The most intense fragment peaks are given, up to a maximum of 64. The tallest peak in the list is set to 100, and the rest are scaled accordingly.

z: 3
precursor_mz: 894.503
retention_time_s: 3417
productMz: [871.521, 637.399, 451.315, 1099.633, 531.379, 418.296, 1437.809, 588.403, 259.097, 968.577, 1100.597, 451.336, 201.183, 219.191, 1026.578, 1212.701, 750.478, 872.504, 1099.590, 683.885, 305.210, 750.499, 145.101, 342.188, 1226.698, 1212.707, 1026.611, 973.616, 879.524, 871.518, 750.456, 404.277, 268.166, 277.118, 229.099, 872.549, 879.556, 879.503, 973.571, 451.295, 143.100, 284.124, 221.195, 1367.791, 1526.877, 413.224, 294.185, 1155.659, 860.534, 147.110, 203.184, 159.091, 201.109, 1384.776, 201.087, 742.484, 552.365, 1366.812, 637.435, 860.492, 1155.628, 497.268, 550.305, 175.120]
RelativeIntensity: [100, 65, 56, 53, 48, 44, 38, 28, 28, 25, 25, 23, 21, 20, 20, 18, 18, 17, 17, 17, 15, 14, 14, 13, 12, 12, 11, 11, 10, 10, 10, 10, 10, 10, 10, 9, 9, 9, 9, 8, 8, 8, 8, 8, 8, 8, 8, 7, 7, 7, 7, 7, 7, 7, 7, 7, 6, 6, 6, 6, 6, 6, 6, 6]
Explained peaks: y2 at 637.399; y1 at 451.315; b8 at 1099.633; b2 at 531.379; b1 at 418.296; b12-H2O at 1437.809; b3 at 588.403; b7 at 968.577; y5 at 1026.578; b9 at 1212.701; y3 at 750.478; cleaved tag at 305.210; y4 at 879.524; b6 at 871.518; internal LGP at 268.166; internal EF at 277.118; internal PM at 229.099; internal PGE at 284.124; b13 at 1526.877; internal PMLA at 413.224; W immonium at 159.091; b11 at 1384.776; internal AE at 201.087; b5 at 742.484; y6 at 1155.628
Best hit: [iTRAQ8plex]-LLGPGEPMLATAAEFEIWK[iTRAQ8plex] [very high]
Theoretical neutral mass: 2680.4760 Da
Intensity explained: 50%
Backbone bonds with an ion: 15 of 18
Protein: Protein SIEVE ELEMENT OCCLUSION B (Ahy_A02g005455, A0A445E770)
Position in protein: 590-608

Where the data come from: Species: Arachis hypogaea. Conditions of this sample: run type: fraction series; material: shell; extract: high-pH reversed-phase peptide fraction; itraq channels: mixed treatment conditions. Enzyme used for proteolysis: trypsin. Acquisition instrument: TripleTOF 5600.